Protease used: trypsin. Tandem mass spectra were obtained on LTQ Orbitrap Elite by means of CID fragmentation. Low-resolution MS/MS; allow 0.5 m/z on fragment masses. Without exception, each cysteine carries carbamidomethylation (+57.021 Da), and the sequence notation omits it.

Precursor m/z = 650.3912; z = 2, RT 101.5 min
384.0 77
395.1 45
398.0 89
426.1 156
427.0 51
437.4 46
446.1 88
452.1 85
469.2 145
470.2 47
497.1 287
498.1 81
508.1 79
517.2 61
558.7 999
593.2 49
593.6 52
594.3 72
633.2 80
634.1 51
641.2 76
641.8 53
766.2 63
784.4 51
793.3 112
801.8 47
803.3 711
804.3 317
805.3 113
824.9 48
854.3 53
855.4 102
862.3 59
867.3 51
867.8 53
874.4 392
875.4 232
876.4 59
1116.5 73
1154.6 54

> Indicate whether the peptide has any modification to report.
No reportable modification.

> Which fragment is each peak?
ion	m/z
a(5)	398.0
b(5)	426.1
b(5) isotope	427.0
a(6)	469.2
b(6)	497.1
b(6) isotope	498.1
y(11)++	558.7
y(5)	593.2
b(7)	594.3
precursor-H2O++	641.2
y(7)	803.3
y(7) isotope	804.3
y(8)	874.4
y(8) isotope	875.4

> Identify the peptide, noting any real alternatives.
LAAGLAPLASLFR
Confidence in the match: firm, 99%

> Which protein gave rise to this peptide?
Uncharacterized protein YjiS (DUF1127 family) (GGE16_000596, A0AAE2SU63, Rhizobium leguminosarum), residues 23 to 35 (not unique: other genes encoding it, 2).